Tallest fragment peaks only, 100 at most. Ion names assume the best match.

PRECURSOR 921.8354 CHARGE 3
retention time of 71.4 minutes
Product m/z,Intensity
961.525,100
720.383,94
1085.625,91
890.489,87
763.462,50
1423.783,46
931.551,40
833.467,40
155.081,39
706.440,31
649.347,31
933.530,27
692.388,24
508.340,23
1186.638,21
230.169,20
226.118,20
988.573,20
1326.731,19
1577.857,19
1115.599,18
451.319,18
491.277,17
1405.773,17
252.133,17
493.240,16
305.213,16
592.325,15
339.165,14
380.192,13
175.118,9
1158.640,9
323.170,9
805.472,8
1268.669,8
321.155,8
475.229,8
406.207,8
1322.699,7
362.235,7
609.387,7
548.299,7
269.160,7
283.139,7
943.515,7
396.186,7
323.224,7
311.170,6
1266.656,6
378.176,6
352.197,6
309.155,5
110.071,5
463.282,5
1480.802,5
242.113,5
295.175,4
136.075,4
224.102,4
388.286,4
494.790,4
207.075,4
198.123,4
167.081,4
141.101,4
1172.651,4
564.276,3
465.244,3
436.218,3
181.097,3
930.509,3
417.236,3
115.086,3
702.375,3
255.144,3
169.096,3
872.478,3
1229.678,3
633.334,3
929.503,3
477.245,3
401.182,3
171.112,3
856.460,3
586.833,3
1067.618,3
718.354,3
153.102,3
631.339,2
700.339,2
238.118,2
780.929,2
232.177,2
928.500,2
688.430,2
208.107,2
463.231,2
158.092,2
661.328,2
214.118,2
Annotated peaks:
- 141.10: internal AP-CO
- 155.08: internal PG
- 169.10: internal AP
- 171.11: internal LG
- 224.10: internal PGS-H2O
- 226.12: internal GAP
- 242.11: internal PGS
- 252.13: internal PGP
- 283.14: internal GAPG
- 305.21: tag ion
- 309.16: internal GPPG
- 323.17: internal PGAP
- 339.17: internal PPGS
- 362.24: b1
- 380.19: internal PGAPG
- 396.19: internal PGSPG
- 406.21: internal PGPPG
- 436.22: internal PPGSP
- 451.32: y1
- 463.28: a2
- 477.25: internal PGAPGP
- 491.28: b2
- 493.24: internal PGPPGS
- 494.79: y8++
- 508.34: y2
- 586.83: y10++
- 592.33: b3
- 609.39: y3
- 631.34: b4-H2O
- 649.35: b4
- 688.43: y4-H2O
- 692.39: a5
- 702.38: b5-H2O
- 706.44: y4
- 720.38: b5
- 763.46: y5
- 805.47: a6
- 833.47: b6
- 872.48: b7-H2O
- 890.49: b7
- 928.50: y19-H2O++
- 931.55: y7
- 933.53: a8
- 943.52: b8-H2O
- 961.53: b8
- 988.57: y8
- 1067.62: y9-H2O
- 1085.63: y9
- 1115.60: b10
- 1158.64: a11
- 1172.65: y10
- 1186.64: b11
- 1229.68: y11
- 1322.70: b13-H2O
- 1326.73: y12
- 1405.77: y13-H2O
- 1423.78: y13
- 1480.80: y14
- 1577.86: y15
Putative IDs:
1) (+304.21)-GETGALGAPGAPGPPGSPGPAGPTGK(+304.21) (0.99)
Modified residues: a TMTpro tag on the N-terminus and a TMTpro tag on K26
Elemental formula: C109[13C]14H197N29[15N]4O38
Monoisotopic mass: 2762.4848 Da
Matched intensity: 86%
Bond coverage: 23 of 25
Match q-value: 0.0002
Neutral mass: 2762.484 Da
Stretches of unproven order: P9-G10, P20-A21

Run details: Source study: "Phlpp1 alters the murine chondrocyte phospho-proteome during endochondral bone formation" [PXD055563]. The analysed material came from Mus musculus. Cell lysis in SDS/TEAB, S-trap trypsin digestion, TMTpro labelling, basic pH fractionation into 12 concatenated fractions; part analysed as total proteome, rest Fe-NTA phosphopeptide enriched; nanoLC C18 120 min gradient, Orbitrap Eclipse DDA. Experimental condition: material: chondrocytes; extract: total protein (unenriched); fraction: 02. The peptides come from proteins digested with trypsin.